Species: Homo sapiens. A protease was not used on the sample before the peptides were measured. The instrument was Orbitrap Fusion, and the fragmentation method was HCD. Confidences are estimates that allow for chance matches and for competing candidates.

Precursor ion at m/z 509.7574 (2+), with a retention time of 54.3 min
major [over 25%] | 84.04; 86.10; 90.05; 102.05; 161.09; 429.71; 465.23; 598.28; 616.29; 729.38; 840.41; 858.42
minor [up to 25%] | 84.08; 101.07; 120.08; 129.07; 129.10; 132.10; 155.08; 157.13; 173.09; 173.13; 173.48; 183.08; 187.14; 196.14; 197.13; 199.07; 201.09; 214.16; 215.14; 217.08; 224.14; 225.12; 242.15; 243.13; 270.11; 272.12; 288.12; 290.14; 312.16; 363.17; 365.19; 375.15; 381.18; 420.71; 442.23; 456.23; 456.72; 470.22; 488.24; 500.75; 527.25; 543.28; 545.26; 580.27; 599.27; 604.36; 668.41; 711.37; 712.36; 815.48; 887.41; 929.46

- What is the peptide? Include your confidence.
  #1 QLSSEALEAA, 0.99

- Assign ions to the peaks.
  y1 (90.05), y2 (161.09), y3 (290.14), b2 (242.15), b5 (545.26), b6 (616.29), b7 (729.38), b8 (858.42), b9 (929.46), y3-18 (272.12), b2-18 (224.14), b2-17 (225.12), b3-17 (312.16), b5-18 (527.25), b6-18 (598.28), b6-17 (599.27), b7-18 (711.37), b7-17 (712.36), b8-18 (840.41), a1 (101.07), a2 (214.16), p-18^2+ (500.75), int EA-28 (173.09), int EA-18 (183.08), int SE-18 (199.07), int EA (201.09), int LE-28 (215.14), int SE (217.08), int LE (243.13), int SEA-18 (270.11), int SEA (288.12), int SSEA (375.15), imm E-18 (84.04), imm L/I (86.10), imm E (102.05)

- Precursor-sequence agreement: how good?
  Referenced to the computed m/z of 509.7562, the error is +2.3 ppm.

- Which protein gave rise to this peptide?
  Ribosomal protein uL16-like (RPL10L, Q96L21), residues 59 to 68 (other genes whose proteins hold it: 1).

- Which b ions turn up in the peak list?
  b2, b5, b6, b7, b8 and b9.

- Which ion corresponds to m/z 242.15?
  The signal at m/z 242.15 corresponds to b2, namely the first 2 residues (QL), charge 1+.